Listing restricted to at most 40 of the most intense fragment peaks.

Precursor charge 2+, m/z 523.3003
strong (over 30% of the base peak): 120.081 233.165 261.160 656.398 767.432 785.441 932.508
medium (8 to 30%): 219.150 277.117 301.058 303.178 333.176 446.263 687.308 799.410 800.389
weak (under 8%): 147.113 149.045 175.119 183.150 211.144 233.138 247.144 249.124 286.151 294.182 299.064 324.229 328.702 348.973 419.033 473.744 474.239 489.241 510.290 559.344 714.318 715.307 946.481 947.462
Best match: IFEPILGEK (confidence 99%)
Modifications: none | Elemental formula: C50H80N10O14 | Monoisotopic mass: 1044.5855 Da | Mass error: +0.5 ppm | Explained intensity: 77% | Observed mass: 1044.586 Da
Assigned peaks: 656.398 = y6, 233.165 = a2, 932.508 = y8, 785.441 = y7, 767.432 = y7-H2O, 261.160 = b2, 120.081 = immonium F, 446.263 = y4, 333.176 = y3, 277.117 = int(FE), 183.150 = int(PI-CO), 328.702 = y6++, 249.124 = int(FE-CO), 211.144 = int(PI), 147.113 = y1, 510.290 = int(PILGE), 324.229 = int(PIL), 559.344 = y5

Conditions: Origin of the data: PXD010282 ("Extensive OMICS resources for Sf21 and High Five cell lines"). Species listed for the study: Spodoptera frugiperda and Trichoplusia ni. Experimental condition: strain: High Five; material: cells; extract: tryptic peptides, high pH reversed-phase prefractionated; method: MaxQuant Andromeda peak list, HCD FTMS. Enzyme: trypsin. The peak lists were processed by MaxQuant, which moves fragments of known charge to their 1+ m/z.